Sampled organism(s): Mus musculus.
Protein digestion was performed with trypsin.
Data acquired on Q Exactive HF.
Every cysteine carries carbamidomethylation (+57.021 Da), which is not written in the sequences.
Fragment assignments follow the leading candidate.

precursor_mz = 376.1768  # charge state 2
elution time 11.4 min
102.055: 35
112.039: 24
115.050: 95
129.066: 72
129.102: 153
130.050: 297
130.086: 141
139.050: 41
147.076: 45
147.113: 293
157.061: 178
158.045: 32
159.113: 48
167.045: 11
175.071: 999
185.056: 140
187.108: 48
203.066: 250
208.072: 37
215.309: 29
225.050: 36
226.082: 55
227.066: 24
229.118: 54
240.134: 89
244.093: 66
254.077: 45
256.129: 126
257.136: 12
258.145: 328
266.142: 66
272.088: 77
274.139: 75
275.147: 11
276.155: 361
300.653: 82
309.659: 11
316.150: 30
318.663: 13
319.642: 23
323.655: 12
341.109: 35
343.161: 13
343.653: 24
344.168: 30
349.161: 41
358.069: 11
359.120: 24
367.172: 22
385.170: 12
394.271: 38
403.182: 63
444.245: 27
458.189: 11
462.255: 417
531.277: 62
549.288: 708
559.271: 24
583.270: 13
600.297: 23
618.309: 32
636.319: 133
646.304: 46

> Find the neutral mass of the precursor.
Evaluating 2 × (m/z − 1.00728) gives 750.339 Da.

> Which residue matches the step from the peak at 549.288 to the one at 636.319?
The observed gap, 87.031, agrees with the residue mass of serine (S), 87.032.

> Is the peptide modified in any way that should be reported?
The answer is no.

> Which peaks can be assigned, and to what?
175.071: a2, 549.288: y5, 462.255: y4, 276.155: y2, 258.145: y2-H2O, 147.113: y1, 203.066: b2, 129.102: y1-H2O, 130.086: y1-NH3, 185.056: b2-H2O, 636.319: y6, 256.129: internal-SSV-H2O, 272.088: b3-H2O, 274.139: internal-SSV, 266.142: y5-H2O++, 403.182: internal-SSVE, 531.277: y5-H2O, 229.118: internal-VE, 159.113: internal-SV-CO, 187.108: internal-SV, 102.055: imm E, 618.309: y6-H2O, 316.150: internal-SVE, 444.245: y4-H2O, 359.120: b4-H2O, 367.172: precursor-H2O++, 318.663: y6++, 309.659: y6-H2O++, 458.189: b5-H2O, 275.147: y5++

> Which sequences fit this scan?
DSSSVEK, probability 0.95

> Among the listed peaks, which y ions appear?
y1, y2, y4, y5 and y6.

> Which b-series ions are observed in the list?
b2.

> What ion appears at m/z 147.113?
The ion y1 gives the peak at m/z 147.113; it corresponds to the last residue (K), charge 1+.